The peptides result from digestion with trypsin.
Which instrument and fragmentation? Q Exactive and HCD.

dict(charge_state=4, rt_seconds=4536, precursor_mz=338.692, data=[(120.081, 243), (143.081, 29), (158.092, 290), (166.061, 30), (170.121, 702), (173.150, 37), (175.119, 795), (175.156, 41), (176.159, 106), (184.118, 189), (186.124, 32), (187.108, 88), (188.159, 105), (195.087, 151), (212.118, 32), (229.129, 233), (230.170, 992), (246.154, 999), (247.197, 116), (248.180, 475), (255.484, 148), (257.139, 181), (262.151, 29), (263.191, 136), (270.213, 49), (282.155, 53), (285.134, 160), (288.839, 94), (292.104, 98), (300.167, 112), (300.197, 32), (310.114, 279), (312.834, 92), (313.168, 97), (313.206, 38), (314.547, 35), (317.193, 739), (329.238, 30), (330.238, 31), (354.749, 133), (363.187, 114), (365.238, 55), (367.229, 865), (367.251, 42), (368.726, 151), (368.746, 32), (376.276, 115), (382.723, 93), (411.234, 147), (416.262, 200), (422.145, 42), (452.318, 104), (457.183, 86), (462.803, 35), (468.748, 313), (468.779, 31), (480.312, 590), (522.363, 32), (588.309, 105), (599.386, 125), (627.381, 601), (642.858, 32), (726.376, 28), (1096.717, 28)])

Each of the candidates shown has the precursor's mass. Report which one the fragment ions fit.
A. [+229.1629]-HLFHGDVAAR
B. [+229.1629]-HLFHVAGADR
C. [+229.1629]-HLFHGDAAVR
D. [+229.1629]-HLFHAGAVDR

A - [+229.1629]-HLFHGDVAAR.

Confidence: 99%
Labelled peaks: 120.081 imm. F, 143.081 int AA, 158.092 y1-NH3, 175.119 y1, 184.118 b1^2+, 195.087 int HG, 229.129 y2-NH3, 230.170 intact tag, 246.154 y2, 255.484 b4^3+, 257.139 y5-H2O^2+, 285.134 int FH, 300.167 y3-NH3, 310.114 int HGD, 312.834 b6^3+, 313.168 b6^3+ iso1, 317.193 y3, 363.187 y7^2+, 367.229 b1, 382.723 b4^2+, 411.234 b5^2+, 416.262 y4, 452.318 a2, 457.183 int FHGD, 468.748 b6^2+, 480.312 b2, 588.309 y6, 599.386 a3, 627.381 b3